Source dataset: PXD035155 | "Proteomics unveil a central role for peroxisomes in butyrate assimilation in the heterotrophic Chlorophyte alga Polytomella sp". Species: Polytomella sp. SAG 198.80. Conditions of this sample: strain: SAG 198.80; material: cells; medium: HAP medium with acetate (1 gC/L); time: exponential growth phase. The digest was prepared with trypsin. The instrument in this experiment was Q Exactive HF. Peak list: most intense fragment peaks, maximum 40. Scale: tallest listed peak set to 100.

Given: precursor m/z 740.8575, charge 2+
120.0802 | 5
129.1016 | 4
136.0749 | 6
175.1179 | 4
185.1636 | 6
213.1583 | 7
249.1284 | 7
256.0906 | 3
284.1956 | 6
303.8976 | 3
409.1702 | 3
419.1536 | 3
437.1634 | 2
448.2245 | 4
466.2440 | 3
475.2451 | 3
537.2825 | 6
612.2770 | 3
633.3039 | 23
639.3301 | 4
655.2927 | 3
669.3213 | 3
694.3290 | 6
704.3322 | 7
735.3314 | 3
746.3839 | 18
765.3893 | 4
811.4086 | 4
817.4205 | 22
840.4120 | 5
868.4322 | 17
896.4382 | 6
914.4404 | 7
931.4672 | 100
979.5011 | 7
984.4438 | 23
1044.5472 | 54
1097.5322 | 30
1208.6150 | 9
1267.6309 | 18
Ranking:
1. N(+0.98)GTYINALGQSWR | 95%
Modified residues: deamidation on N1; Monoisotopic mass: 1479.7106 Da; Intensity explained: 56%; Backbone bonds with an ion: 7 of 12; Neutral mass: 1479.700 Da; Residues whose order the peaks leave open: N1-Y4, G9-Q10, S11-W12
Assignments: 931.47 y8, 1044.55 y9, 633.30 y5, 817.42 y7, 746.38 y6, 914.44 y8-NH3, 136.07 imm(Y), 175.12 y1, 448.22 y3, 256.09 b3-H2O, 735.33 b7, 409.17 a4, 466.24 y8^2, 419.15 b4-H2O, 437.16 b4